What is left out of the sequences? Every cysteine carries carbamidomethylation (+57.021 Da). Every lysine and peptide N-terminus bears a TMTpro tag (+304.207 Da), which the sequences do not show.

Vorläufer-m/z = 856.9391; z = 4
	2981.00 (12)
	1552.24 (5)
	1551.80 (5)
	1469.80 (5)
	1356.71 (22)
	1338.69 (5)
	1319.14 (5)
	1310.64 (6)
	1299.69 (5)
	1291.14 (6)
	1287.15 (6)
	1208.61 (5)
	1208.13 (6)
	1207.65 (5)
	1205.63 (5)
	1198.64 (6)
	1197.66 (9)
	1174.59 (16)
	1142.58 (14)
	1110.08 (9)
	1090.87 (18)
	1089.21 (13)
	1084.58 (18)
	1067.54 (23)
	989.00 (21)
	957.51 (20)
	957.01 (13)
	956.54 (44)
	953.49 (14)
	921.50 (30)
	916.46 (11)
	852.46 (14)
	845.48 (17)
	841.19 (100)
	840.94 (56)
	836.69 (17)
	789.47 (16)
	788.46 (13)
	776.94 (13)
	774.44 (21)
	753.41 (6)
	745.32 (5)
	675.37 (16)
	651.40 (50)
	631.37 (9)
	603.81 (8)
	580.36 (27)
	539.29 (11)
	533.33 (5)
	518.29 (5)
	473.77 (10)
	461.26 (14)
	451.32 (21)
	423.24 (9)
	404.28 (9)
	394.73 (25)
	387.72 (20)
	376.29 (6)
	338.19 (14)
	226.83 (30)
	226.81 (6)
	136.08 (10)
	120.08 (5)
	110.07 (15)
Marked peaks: 451.32 y1 | 580.36 y2 | 651.40 y3 | 788.46 y4 | 394.73 y4++ | 845.48 y5 | 423.24 y5++ | 473.77 y6++ | 539.29 y7++ | 603.81 y8++ | 404.28 b1 | 533.33 b2 | 953.49 b14++ | 989.00 b15++ | 1110.08 b17++ | 1174.59 b18++ | 1319.14 b21++ | 1310.64 b21-NH3++ | 376.29 a1 | 840.94 precursor-CH4SO++++ | 110.07 imm(H) | 841.19 precursor-CH4SO++++ isotope
Rank 1: VEM[+15.9949]VQIVRPEDSMAALEEMTGHAEK
P(correct): 95%
Other candidates: VEMVQIVRPEDSM[+15.9949]AALEEMTGHAEK [5%]
These differ only in where the modification sits.
Monoisotopic mass: 3423.7333 Da
Mass error: -1.8 ppm
Bonds covered: 12 of 24
Precursor neutral mass: 3423.727 Da
Stretches of unproven order: M3-A14, L16-E17

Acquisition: The protein sample was treated with trypsin for digestion. The mass spectrometer was Orbitrap Fusion Lumos.